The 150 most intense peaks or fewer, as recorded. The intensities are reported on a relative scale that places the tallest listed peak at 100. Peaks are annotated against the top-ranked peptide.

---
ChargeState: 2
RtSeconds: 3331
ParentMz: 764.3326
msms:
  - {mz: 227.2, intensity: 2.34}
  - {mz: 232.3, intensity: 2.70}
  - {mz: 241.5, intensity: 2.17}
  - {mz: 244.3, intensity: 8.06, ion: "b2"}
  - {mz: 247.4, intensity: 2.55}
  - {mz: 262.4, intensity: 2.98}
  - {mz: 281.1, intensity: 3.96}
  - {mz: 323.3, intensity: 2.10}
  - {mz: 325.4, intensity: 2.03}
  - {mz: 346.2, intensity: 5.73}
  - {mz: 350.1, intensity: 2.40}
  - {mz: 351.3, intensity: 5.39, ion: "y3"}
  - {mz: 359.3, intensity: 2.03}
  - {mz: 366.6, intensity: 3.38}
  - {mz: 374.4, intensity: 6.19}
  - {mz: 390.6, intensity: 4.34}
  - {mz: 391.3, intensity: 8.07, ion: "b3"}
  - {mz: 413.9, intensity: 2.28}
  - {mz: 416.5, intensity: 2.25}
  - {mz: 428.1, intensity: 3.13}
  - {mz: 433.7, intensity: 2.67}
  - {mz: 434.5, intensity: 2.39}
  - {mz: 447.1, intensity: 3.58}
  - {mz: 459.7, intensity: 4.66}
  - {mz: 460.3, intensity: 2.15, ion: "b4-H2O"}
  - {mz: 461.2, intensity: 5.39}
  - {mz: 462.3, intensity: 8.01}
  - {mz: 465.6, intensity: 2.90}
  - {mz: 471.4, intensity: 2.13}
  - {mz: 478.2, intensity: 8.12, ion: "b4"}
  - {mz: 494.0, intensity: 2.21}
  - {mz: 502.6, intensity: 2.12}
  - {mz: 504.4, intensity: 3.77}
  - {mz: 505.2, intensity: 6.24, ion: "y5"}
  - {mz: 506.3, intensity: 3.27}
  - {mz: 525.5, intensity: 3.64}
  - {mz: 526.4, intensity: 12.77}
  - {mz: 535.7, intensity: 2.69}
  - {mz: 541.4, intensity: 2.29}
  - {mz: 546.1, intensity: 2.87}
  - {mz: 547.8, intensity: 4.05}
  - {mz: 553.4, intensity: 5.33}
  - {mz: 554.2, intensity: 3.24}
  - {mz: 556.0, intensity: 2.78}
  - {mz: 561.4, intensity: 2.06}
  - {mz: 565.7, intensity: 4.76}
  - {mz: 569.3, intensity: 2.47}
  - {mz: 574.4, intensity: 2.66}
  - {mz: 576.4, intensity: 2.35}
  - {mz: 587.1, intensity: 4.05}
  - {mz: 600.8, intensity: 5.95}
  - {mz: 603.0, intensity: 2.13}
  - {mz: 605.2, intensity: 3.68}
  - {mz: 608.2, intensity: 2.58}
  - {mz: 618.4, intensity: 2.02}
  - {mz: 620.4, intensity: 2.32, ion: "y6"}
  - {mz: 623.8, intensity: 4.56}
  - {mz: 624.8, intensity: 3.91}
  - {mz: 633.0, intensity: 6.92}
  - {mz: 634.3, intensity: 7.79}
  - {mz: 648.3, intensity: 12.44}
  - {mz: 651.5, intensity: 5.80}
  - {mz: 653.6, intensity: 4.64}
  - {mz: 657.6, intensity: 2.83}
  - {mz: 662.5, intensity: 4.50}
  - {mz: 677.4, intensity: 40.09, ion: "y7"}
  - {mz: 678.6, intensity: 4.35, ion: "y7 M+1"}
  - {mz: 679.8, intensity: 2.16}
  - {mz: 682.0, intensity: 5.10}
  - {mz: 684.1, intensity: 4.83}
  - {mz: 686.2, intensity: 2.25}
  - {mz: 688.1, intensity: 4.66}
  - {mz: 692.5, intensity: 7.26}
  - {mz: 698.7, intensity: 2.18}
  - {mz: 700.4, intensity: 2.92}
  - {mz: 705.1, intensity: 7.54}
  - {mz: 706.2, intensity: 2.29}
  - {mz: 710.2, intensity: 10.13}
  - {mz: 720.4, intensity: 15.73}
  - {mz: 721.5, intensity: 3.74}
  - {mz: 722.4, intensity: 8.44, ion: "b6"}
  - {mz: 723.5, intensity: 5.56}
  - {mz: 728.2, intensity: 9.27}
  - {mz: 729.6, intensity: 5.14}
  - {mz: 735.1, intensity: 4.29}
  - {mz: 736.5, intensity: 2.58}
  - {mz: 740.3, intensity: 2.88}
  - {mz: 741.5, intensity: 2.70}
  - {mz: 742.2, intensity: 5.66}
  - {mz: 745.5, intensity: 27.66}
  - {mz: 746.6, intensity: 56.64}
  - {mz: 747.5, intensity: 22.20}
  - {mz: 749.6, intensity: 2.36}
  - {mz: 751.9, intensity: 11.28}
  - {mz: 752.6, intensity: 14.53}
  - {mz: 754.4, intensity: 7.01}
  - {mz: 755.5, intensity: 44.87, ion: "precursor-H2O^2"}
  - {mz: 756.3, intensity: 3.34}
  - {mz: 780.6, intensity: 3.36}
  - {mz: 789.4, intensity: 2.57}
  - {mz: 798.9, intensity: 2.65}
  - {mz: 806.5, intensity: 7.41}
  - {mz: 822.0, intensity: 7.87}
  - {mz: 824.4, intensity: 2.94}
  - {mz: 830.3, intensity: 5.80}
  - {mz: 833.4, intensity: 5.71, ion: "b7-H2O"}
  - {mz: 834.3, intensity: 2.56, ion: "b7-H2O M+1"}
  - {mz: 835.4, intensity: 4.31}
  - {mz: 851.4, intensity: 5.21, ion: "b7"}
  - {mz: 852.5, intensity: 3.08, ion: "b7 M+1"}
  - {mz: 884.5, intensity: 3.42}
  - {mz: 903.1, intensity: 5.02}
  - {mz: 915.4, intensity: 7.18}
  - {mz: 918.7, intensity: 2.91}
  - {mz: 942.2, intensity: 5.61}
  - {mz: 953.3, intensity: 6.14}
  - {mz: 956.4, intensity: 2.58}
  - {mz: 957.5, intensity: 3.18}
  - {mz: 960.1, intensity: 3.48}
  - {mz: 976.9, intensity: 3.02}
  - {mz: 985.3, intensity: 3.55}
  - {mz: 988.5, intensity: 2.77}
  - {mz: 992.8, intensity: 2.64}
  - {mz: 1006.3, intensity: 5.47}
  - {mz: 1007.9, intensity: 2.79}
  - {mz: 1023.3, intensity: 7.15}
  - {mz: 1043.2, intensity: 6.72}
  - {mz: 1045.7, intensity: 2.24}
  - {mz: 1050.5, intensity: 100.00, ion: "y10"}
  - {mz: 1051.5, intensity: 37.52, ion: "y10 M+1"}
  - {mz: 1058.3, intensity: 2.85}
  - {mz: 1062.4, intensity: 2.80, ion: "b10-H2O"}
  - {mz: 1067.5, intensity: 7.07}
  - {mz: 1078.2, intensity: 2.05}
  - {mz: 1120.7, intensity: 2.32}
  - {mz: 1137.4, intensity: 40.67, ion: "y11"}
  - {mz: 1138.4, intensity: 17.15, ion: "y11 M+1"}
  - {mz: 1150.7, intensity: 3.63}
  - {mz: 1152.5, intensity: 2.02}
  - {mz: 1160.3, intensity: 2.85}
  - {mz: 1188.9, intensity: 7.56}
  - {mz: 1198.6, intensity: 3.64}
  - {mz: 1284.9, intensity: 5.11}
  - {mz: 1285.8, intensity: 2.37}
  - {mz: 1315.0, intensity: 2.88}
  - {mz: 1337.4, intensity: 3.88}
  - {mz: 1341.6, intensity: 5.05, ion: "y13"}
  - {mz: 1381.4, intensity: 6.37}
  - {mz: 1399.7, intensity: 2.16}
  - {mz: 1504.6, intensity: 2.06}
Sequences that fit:
1. WGFSPFEGDGN[Ammonia-loss]GFK, probability 0.70
2. other, probability 0.30
Neutral mass: 1526.651 Da

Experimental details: The sample under study is from Verticillium longisporum. The sample: strain: Vl43; material: culture supernatant (exoproteome); medium: simulated xylem medium; time: 4 days in test medium after 4 days pre-culture. The peptides come from proteins digested with trypsin. Instrument: LTQ Orbitrap Velos, CID. Fragment masses are of low resolution, good to about 0.5 m/z.